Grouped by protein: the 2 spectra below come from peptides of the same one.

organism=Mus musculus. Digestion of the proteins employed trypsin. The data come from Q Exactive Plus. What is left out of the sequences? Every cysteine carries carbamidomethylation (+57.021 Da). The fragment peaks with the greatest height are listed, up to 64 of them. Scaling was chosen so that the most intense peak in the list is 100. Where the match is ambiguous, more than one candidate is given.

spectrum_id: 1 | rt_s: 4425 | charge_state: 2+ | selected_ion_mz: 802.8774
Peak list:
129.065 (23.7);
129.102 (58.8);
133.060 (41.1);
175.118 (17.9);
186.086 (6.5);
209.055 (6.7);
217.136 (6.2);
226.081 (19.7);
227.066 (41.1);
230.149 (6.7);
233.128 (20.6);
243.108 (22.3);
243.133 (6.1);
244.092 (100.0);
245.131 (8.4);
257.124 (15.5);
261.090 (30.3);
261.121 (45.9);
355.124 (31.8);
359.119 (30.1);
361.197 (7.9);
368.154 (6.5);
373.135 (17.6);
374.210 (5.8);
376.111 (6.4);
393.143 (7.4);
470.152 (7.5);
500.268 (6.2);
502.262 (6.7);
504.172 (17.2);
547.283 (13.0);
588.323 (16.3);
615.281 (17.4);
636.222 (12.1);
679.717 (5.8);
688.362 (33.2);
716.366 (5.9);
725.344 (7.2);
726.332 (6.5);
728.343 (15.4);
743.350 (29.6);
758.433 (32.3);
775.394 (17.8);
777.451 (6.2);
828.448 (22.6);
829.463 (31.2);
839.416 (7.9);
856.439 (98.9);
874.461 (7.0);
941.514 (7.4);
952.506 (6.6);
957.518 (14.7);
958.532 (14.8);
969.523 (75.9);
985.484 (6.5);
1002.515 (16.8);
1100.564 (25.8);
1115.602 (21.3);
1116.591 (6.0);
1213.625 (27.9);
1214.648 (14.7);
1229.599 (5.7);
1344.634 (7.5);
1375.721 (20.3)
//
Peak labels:
244.092  y2-NH3+
856.439  b7+
969.523  b8+
261.121  y2+
133.060  y1+
355.124  EDQ-H2O internal
261.090  ME internal
359.119  y3-NH3+
743.350  b6+
1100.564  b9+
828.448  a7+
243.108  y2-H2O+
373.135  EDQ internal
504.172  MEDQ internal
728.343  b12-NH3++
636.222  y5+
245.131  IM internal
839.416  b7-NH3+
1344.634  b11+
725.344  b6-H2O+
952.506  b8-NH3+
726.332  b6-NH3+
500.268  b4+
217.136  IM-CO internal
243.133  LE internal
1229.599  b10+
Likeliest peptide: KLEEDQIIMEDQN, probability 99%

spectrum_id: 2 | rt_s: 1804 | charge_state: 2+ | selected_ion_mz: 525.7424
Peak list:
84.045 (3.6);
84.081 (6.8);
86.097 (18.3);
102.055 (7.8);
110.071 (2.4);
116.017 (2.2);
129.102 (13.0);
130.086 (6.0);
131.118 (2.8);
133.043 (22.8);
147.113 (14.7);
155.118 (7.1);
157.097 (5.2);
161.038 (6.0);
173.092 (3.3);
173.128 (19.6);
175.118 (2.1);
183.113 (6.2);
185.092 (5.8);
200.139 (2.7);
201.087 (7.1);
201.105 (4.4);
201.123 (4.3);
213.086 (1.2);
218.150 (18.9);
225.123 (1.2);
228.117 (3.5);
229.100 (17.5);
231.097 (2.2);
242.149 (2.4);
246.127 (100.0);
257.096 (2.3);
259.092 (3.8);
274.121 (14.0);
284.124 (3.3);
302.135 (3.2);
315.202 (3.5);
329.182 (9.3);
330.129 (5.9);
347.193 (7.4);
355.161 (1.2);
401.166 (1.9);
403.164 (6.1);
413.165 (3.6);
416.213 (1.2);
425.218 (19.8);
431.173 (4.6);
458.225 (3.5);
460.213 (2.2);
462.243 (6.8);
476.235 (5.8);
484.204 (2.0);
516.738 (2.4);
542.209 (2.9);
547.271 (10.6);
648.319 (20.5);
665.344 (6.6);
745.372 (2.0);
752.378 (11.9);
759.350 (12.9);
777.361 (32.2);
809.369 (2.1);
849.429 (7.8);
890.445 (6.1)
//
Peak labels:
246.127  a2+
777.361  y7+
133.043  a1+
648.319  y6+
218.150  y2+
86.097  imm(L/I)
147.113  y1+
274.121  b2+
129.102  y1-H2O+
759.350  y7-H2O+
547.271  y5+
329.182  y3-H2O+
102.055  imm(E)
347.193  y3+
201.087  AE internal
84.081  imm(K-NH3)
890.445  y8+
403.164  b3+
130.086  y1-NH3+
330.129  AEE internal
476.235  y4+
431.173  ETAE internal
201.123  y2-NH3+
259.092  EE internal
84.045  imm(E-H2O)
458.225  y4-H2O+
284.124  ETA-H2O internal
173.092  TA internal
302.135  ETA internal
200.139  y2-H2O+
516.738  precursor-H2O++
231.097  ET internal
401.166  AEEA internal
213.086  ET-H2O internal
Likeliest peptide: CLETAEEAK, probability 99%

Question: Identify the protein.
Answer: Myosin-9 (Myh9, Q8VDD5).